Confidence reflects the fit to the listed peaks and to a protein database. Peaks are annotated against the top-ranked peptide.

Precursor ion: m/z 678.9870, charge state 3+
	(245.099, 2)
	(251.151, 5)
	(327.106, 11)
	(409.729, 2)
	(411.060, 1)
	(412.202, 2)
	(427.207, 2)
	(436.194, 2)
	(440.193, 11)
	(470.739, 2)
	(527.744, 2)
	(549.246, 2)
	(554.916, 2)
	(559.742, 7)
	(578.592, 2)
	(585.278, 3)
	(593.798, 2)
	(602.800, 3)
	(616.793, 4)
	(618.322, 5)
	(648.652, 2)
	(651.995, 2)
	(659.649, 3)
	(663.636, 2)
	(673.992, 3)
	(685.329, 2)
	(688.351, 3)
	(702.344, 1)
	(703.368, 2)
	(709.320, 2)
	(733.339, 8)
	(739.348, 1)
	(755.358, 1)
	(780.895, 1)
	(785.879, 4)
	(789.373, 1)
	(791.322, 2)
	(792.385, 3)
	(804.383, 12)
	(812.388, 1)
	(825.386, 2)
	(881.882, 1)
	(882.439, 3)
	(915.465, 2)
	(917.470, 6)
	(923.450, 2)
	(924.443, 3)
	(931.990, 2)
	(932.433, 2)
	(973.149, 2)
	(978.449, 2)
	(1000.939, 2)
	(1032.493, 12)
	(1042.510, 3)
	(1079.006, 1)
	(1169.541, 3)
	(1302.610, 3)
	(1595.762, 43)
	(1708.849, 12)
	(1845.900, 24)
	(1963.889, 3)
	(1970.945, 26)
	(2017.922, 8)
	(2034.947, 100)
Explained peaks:
251.151  internal-HL
327.106  b2
412.202  a3
440.193  b3
559.742  b9++
585.278  y10++
618.322  y5
685.329  y12++
709.320  b12++
733.339  y6
789.373  y14-H2O++
804.383  y7
917.470  y8
923.450  y16++
1032.493  y9
1169.541  y10
1302.610  b11
1595.762  y14
1708.849  y15
1845.900  y16
2034.947  precursor
Sequence: (ac)-M(ox)HLPESLHDLADNETVR
How sure: secure
Modifications: acetylation on the N-terminus and oxidation on M1 | Monoisotopic mass: 2033.9477 Da | Intensity explained: 69% | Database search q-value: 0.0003 | Observed mass: 2033.939 Da | Residues the ladder does not order: P4-E5, S6-L7, N13-R17

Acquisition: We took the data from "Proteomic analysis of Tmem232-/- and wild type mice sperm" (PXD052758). Sample origin: Mus musculus. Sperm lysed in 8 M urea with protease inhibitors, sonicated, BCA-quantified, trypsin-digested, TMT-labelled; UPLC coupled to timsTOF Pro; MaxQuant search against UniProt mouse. Experimental condition: material: sperm from caudal epididymis; time: 8 weeks old; multiplexed genotypes: Tmem232 knockout and wild type. Digest: trypsin. The spectra were recorded on timsTOF Pro. Charge deconvolution was applied to those fragments whose charge was readable.